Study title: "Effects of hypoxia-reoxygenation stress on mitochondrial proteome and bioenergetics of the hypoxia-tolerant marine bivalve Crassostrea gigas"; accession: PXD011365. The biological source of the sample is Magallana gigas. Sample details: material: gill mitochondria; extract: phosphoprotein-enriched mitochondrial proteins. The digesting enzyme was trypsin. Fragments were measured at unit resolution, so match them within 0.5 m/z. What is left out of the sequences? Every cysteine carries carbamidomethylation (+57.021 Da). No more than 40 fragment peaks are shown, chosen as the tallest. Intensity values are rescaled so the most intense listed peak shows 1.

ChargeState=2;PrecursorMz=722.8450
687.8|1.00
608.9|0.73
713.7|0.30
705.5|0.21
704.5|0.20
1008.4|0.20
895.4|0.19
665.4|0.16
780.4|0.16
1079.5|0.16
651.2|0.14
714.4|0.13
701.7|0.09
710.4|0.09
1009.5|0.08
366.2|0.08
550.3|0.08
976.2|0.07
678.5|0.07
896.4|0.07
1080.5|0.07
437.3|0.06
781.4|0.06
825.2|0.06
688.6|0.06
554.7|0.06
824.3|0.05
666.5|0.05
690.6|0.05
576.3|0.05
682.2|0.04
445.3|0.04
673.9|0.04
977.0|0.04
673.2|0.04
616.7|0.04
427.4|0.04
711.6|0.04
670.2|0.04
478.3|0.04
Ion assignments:
895.4 y8+
1008.4 y9+ +L
1079.5 y10+ +A
608.9 y11++ +H
366.2 b3+ +VEH
437.3 b4+ +A
550.3 b5+ +L
665.4 y6+ or b6+
780.4 y7+ or b7+
713.7 precursor-H2O++
896.4 y8+ iso1
1009.5 y9+ iso1
1080.5 y10+ iso1
Peptide call: VEHALDDQFSAGR
Posterior probability: 99%
PTMs: none
Error: +0.8 ppm
Backbone bonds with an ion: 4 of 12
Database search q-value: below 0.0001
Precursor neutral mass: 1443.675 Da
Residues whose order the peaks leave open: V1-E2, D6-R13